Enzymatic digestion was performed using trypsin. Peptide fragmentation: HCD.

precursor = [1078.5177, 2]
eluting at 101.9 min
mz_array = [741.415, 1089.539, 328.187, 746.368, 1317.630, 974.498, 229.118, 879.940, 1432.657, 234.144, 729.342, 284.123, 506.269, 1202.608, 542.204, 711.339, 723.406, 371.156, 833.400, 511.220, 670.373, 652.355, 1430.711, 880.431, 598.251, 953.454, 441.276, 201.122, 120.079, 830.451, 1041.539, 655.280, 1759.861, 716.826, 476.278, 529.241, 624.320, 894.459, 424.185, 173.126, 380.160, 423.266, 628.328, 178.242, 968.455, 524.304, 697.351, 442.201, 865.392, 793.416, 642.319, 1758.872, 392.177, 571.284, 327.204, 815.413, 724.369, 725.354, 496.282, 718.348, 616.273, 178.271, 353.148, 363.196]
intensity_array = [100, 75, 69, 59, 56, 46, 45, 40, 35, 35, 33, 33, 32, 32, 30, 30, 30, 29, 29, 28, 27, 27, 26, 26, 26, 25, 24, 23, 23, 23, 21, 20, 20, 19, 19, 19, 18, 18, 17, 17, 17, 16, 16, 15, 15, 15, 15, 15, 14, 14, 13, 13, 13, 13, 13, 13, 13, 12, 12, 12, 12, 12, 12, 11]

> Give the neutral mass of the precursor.
2155.021 Da; that is (m/z − 1.00728) times 2.

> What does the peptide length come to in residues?
Its length is 18 residues.

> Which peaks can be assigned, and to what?
234.14 [y2 +SK], 476.28 [y4 +LE], 793.42 [y7 +SMV], 894.46 [y8 +T], 1041.54 [y9 +F], 1317.63 [y11 +EF], 1432.66 [y12 +D], 716.83 [y12^2+], 1758.87 [y15 +PTK], 879.94 [y15^2+], 953.45 [y16^2+ +F], 724.37 [b6], 380.16 [b3-H2O], 327.20 [PTK internal], 424.19 [EFF internal], 120.08 [immonium F], 1759.86 [y15 isotope]

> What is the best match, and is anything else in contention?
YSFPTKDEFFTSMVLESK
Match probability: 99%
Next best: n/a